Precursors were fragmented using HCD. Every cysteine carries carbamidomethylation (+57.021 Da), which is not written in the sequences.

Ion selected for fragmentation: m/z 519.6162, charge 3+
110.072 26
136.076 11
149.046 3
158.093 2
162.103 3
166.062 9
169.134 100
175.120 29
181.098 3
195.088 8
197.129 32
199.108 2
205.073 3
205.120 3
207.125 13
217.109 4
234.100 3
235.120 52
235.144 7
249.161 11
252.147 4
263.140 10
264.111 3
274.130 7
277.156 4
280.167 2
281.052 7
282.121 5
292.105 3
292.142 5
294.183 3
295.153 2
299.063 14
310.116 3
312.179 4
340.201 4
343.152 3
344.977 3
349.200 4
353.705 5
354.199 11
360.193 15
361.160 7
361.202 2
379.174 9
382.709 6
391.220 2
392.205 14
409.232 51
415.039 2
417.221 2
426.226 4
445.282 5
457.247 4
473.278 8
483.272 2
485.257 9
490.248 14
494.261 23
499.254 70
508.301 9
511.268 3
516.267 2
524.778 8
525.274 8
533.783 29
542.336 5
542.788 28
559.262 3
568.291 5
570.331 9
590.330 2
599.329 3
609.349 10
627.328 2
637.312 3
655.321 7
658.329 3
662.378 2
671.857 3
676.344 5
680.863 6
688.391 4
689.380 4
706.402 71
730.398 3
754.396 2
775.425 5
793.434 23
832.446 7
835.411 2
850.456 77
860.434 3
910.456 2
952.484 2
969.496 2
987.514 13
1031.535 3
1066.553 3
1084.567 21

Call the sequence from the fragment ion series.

The precursor at m/z 519.6162, charge 3+, has a neutral mass of 1555.827 Da.

With water plus a proton (19.018) as the starting point, the y ladder from the C-terminus reads:
y1 175.120: +156.102 = R
y2 312.179: +137.059 = H
y3 409.232: +97.053 = P
y4 508.301: +99.069 = V
y5 609.349: +101.048 = T
y6 706.402: +97.053 = P
y7 793.434: +87.032 = S
y8 850.456: +57.022 = G
y9 987.514: +137.058 = H
y10 1084.567: +97.053 = P
From the last y ion up to MH+: 472.27 = a gap that this step does not resolve

b ladder as read from the N-terminus, with a proton (1.007) as the base:
b2 197.129: +196.122 = a gap that may be P + V (this step gives no order)
b3 360.193: +163.064 = Y
b4 473.278: +113.085 = L/I
b5 570.331: +97.053 = P

These steps get as far as <gap 196.122>YLPHGSPTVPHR, leaving the gaps open. Mass does not tell L from I, so L stands for either.

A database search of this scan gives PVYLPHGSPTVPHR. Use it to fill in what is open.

196.122 Da is PV, whose residues add up to 196.121.
Calculated mass 1555.826 Da; observed 1555.827 Da.

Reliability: secure, 99%
Assigned peaks:
m/z 110.072: immonium H
m/z 136.076: immonium Y
m/z 158.093: y1-NH3+
m/z 169.134: a2+
m/z 175.120: y1+
m/z 181.098: internal PT-H2O
m/z 195.088: internal HG
m/z 197.129: b2+
m/z 199.108: internal PT
m/z 205.120: y3++
m/z 207.125: internal PH-CO
m/z 235.120: internal PH
m/z 235.144: internal VY-CO
m/z 249.161: internal YL-CO
m/z 263.140: internal VY
m/z 264.111: internal HGS-H2O
m/z 277.156: internal YL
m/z 282.121: internal HGS
m/z 292.142: internal PHG
m/z 295.153: y2-NH3+
m/z 312.179: y2+
m/z 353.705: y6++
m/z 354.199: b6++
m/z 360.193: b3+
m/z 379.174: internal PHGS
m/z 382.709: b7++
m/z 391.220: y3-H2O+
m/z 392.205: y3-NH3+
m/z 409.232: y3+
m/z 417.221: b8-H2O++
m/z 426.226: b8++
m/z 445.282: a4+
m/z 473.278: b4+
m/z 485.257: y9-H2O++
m/z 494.261: y9++
m/z 508.301: y4+
m/z 511.268: internal YLPH
m/z 516.267: b10-H2O++
m/z 525.274: b10++
m/z 533.783: y10-H2O++
m/z 542.336: a5+
m/z 542.788: y10++
m/z 570.331: b5+
m/z 590.330: y11-H2O++
m/z 599.329: y11++
m/z 609.349: y5+
m/z 671.857: y12-H2O++
m/z 680.863: y12++
m/z 688.391: y6-H2O+
m/z 689.380: b6-H2O+
m/z 706.402: y6+
m/z 730.398: y13++
m/z 775.425: y7-H2O+
m/z 793.434: y7+
m/z 832.446: y8-H2O+
m/z 850.456: y8+
m/z 969.496: y9-H2O+
m/z 987.514: y9+
m/z 1031.535: b10-H2O+
m/z 1066.553: y10-H2O+
m/z 1084.567: y10+